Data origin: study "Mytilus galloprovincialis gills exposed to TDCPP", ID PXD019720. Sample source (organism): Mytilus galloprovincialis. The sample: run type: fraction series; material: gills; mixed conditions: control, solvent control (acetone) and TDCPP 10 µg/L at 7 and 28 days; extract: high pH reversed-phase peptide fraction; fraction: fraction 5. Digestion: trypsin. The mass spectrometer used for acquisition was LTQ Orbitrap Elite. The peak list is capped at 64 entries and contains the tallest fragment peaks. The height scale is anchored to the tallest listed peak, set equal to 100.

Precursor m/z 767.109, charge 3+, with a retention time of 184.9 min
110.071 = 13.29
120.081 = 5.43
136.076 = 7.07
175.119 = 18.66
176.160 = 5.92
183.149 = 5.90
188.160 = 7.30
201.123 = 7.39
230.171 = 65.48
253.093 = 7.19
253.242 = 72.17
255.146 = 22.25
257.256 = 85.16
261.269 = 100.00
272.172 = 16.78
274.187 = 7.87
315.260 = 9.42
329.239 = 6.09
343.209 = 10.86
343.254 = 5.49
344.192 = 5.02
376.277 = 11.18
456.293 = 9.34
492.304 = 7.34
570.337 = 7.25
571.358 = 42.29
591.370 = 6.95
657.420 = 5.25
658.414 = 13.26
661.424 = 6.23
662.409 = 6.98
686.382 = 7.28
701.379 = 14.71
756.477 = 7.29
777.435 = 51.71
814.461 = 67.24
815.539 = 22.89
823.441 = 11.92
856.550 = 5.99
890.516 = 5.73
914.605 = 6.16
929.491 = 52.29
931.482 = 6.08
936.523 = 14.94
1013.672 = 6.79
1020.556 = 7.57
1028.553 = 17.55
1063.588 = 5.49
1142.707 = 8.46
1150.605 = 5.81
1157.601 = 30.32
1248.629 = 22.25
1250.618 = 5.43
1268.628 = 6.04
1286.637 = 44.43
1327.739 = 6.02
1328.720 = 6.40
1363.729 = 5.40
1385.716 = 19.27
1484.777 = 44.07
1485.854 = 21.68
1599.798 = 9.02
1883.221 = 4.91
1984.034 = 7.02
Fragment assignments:
175.12: y(1)
272.17: y(2)
343.21: y(3)
456.29: y(4)
570.34: y(5)
701.38: y(6)
814.46: y(7)
929.49: y(8)
1028.55: y(9)
1157.60: y(10)
1286.64: y(11)
1385.72: y(12)
1484.78: y(13)
1599.80: y(14)
343.25: b(1)
815.54: b(3)
914.61: b(4)
1013.67: b(5)
1142.71: b(6)
1485.85: b(9)
255.15: y(2)-NH3
1268.63: y(11)-H2O
315.26: a(1)
230.17: tag ion
Peptide call: [TMT6plex]-IK[TMT6plex]DVVEEVDLMNLAPR, probability 99%
Mods: a TMT 6/10/11-plex tag on the N-terminus and a TMT 6/10/11-plex tag on K2 | Formula: C96[13C]8H177N23[15N]2O30S | Monoisotopic mass: 2298.3023 Da | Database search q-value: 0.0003 | Protein: Coiled-coil domain-containing protein 12 (MGAL_10B030166, A0A8B6DAY7) | Position in protein: 82-97